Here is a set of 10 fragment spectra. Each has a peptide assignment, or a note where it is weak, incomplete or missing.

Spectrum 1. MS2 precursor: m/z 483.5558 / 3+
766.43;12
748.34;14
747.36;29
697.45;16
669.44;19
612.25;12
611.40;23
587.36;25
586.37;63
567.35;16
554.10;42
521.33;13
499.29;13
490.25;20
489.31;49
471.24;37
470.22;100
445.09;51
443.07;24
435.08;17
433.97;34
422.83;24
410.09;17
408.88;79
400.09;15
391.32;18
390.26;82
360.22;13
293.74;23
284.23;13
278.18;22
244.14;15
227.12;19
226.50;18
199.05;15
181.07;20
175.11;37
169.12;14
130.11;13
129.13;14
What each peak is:
175.11: y1 +R
390.26: y3 +SQ
489.31: y4 +V
586.37: y5 +P
669.44: y6-H3PO4
766.43: y7-H3PO4
554.10: y10-H3PO4^2
611.40: y11-H3PO4^2
227.12: b2-H2O
470.22: b4-H2O
567.35: b5-H2O
521.33: b9-H2O^2
391.32: y3 iso1
471.24: b4-H2O iso1
490.25: y4 iso1
587.36: y5 iso1
Top candidate: EDSRPPT(ph)PVSQR (probable); or EDS(ph)RPPTPVSQR (outside chance)
Matched intensity: 52%

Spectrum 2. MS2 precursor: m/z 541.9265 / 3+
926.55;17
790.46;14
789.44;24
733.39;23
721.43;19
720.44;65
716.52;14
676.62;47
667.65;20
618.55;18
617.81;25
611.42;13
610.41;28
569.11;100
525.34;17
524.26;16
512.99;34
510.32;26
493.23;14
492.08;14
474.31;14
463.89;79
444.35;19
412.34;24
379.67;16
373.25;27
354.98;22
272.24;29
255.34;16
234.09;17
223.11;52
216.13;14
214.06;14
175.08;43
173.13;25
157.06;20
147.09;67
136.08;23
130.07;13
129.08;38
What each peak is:
272.24: y2 +PR
373.25: y3 +T
510.32: y4 +H
720.44: y6 +PL
444.35: y7^2 +S(ph)
512.99: y8^2 +H
789.44: y7-H3PO4
926.55: y8-H3PO4
463.89: y8-H3PO4^2
214.06: b3-H2O
147.09: a2
157.06: b2-H2O or y1-H2O
175.08: b2 or y1
569.11: y9^2 or y10-H3PO4^2
716.52: b14-H2O^2 or y13-H2O^2
721.43: y6 iso1
790.46: y7-H3PO4 iso1
Top candidate: SSGGTPLHS(ph)PLHTPR (secure)
Matched intensity: 55%

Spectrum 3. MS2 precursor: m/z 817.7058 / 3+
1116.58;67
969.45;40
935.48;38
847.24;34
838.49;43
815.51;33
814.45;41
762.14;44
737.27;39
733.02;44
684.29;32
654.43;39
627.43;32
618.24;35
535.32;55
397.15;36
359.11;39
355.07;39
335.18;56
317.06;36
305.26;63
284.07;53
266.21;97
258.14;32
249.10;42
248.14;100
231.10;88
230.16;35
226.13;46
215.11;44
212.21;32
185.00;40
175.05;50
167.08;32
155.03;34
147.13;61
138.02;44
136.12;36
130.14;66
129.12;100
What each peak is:
147.13: y1 +K
248.14: y2 +T
535.32: y5 +SSL
737.27: y7 +SD
838.49: y8 +T
969.45: y9 +M
1116.58: y10 +F
627.43: y11^2 +H
684.29: y13^2 +GG
733.02: y14^2 +P
266.21: b2 +KH
129.12: y1-H2O
335.18: b3-H3PO4
Top candidate: KHS(ph)PGEITGPGGHFMTSDSSLTK (probable)
Matched intensity: 40%

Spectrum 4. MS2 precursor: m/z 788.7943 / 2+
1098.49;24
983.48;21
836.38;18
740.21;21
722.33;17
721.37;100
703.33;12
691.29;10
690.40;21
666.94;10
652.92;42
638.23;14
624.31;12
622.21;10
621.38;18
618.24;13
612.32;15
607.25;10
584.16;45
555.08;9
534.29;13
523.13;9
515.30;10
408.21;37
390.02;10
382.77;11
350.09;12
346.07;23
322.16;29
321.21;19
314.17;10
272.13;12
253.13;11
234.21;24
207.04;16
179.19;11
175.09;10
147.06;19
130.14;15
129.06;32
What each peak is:
234.21: y2 +SK
321.21: y3 +S
408.21: y4 +S
523.13: y5 +D
624.31: y6 +T
721.37: y7 +P
836.38: y8 +D
983.48: y9 +F
1098.49: y10 +D
618.24: y11^2 +H
175.09: b2 +SS
129.06: y1-H2O
607.25: y6-NH3
703.33: y7-H2O
652.92: y12-H3PO4^2
666.94: b13-H3PO4^2
314.17: a3
147.06: a2 or y1
722.33: y7 iso1
Top candidate: SSS(ph)HDFDPTDSSSK (favoured); or S(ph)SSHDFDPTDSSSK (outside chance); or SS(ph)SHDFDPTDSSSK (outside chance)

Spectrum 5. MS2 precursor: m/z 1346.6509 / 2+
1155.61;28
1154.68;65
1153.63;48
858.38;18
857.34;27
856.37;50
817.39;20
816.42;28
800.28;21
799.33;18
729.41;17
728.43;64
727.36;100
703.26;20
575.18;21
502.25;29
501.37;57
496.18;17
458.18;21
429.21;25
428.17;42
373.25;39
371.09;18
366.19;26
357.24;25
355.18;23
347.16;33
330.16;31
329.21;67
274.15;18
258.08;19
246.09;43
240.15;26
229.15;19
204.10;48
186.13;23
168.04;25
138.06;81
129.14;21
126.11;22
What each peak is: no assignments
Top candidate: not identified

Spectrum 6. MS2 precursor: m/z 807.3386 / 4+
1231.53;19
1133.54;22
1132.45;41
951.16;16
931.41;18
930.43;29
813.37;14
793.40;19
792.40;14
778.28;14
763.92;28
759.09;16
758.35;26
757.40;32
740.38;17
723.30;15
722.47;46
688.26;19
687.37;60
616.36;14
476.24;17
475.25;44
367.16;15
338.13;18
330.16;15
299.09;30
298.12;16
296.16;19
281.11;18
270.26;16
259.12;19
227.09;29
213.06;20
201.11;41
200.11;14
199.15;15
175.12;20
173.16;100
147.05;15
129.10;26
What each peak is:
175.12: y1 +R
338.13: y2 +Y
475.25: y3 +H
687.37: y5 +PD
930.43: y7 +NE
1132.45: y9 +SD
1231.53: y10 +V
616.36: y10^2
722.47: y12^2 +PD
201.11: b2 +TV
330.16: b3 +E
757.40: b7
763.92: y13-H3PO4^2
951.16: y17-H3PO4^2
740.38: b7-NH3
173.16: a2
476.24: y3 iso1
688.26: y5 iso1
931.41: y7 iso1
1133.54: y9 iso1
Top candidate: TVEEPSNPEASSSTSVT(ph)PDVSDNEPDHYR (probable)
Matched intensity: 62%

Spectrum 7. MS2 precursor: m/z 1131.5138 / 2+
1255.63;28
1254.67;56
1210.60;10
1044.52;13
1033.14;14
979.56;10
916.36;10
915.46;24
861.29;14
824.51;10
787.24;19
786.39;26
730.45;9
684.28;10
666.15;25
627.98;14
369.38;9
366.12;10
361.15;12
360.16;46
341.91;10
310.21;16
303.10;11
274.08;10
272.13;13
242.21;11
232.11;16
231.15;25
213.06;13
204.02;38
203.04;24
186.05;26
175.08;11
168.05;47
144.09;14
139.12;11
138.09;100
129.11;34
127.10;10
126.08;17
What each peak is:
175.08: y1 +R
303.10: y3 +AG
786.39: y8
915.46: y9 +E
1044.52: y10 +E
1254.67: y12 +PL
627.98: y12^2
231.15: b2 +TE
360.16: b3 +E
213.06: b2-H2O
684.28: b6-H3PO4
861.29: b7-H2O
203.04: a2
361.15: b3 iso1
916.36: y9 iso1
1255.63: y12 iso1
Top candidate: TEEIKT(ph)PEPLEEGPAEEAGR (secure)
Matched intensity: 41%

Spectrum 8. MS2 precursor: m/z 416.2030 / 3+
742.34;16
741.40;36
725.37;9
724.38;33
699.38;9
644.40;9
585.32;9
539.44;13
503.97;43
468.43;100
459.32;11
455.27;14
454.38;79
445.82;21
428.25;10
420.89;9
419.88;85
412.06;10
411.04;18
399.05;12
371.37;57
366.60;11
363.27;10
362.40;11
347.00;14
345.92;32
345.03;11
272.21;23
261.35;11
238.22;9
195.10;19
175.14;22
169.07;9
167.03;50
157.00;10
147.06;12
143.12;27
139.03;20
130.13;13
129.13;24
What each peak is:
175.14: y1 +R
272.21: y2 +P
428.25: y3 +R
644.40: y5 +SE
741.40: y6 +P
371.37: y6^2
419.88: y7^2 +P
143.12: b2 +AA
345.92: b7^2
454.38: y8-H3PO4^2
539.44: y10-H3PO4^2 or y4-H2O
742.34: y6 iso1
Top candidate: AAVS(ph)PPSERPR (secure)
Matched intensity: 43%

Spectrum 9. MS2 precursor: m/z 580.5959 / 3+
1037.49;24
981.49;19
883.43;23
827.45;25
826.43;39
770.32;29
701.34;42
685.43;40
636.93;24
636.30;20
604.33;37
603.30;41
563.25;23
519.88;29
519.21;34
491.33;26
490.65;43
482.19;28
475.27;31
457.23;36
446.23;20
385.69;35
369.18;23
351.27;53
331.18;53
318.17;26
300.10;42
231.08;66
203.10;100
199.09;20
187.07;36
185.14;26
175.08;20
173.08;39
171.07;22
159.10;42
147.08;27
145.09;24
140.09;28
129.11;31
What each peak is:
147.08: y1 +K
331.18: y3 +PS
475.27: y5 +GS
604.33: y6 +E
701.34: y7 +P
351.27: y7^2
981.49: y9 +LS(ph)
491.33: y9^2
231.08: b2 +TE
318.17: b3 +S
129.11: y1-H2O
770.32: y8-H3PO4
385.69: y8-H3PO4^2
883.43: y9-H3PO4
482.19: y9-H2O^2
1037.49: y11-H3PO4
519.21: y11-H3PO4^2
563.25: y12-H3PO4^2
300.10: b3-H2O
519.88: b11-H3PO4^2
203.10: a2
Top candidate: TESVTSGPLS(ph)PEGSPSK (secure)
Matched intensity: 58%

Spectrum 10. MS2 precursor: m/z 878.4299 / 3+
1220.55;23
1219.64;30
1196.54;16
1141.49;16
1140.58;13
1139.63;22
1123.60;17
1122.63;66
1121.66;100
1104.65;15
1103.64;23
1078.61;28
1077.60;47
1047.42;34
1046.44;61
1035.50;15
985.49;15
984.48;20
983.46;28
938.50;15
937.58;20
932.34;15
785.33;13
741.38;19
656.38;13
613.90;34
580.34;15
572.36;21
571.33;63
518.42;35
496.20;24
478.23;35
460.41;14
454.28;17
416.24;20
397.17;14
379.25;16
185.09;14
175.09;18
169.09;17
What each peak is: no assignments
Top candidate: not identified

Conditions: Sample origin: Mus musculus. For these measurements the instrument was Orbitrap Fusion Lumos. Fragments were measured at unit resolution, so match them within 0.5 m/z.